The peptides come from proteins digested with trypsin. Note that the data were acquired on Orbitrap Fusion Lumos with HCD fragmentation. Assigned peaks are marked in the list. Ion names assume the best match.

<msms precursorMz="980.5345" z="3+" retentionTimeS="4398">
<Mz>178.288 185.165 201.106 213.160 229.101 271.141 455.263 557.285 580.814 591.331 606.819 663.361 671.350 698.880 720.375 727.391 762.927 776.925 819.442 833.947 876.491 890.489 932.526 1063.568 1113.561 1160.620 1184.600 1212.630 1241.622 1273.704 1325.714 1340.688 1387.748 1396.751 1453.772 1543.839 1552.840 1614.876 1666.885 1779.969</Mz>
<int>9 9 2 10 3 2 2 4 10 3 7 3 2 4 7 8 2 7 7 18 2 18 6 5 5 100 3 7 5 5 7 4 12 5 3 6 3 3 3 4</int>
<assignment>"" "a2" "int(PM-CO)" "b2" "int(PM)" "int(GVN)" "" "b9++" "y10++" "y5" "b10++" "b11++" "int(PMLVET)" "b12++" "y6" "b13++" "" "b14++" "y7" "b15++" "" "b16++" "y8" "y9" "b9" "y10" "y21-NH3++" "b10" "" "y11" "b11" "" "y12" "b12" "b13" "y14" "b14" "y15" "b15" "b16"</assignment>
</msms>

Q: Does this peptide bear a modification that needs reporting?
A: No, none to report.

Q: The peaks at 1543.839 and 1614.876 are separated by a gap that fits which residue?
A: The gap comes to 71.037. The residue that fits is alanine (A), residue mass 71.037.

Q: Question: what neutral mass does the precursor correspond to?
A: The m/z less the proton mass (1.00728), all multiplied by 3, is 2938.582 Da.

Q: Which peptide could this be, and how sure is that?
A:
1. IVVDKEHYEVIAGVNIPMLVETLMAR | 0.99

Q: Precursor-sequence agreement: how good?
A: Referenced to the computed m/z of 980.5293, the error is +5.3 ppm.

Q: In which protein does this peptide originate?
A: PTS system mannose-specific EIIAB component (manX, P69799), residues 80 to 105.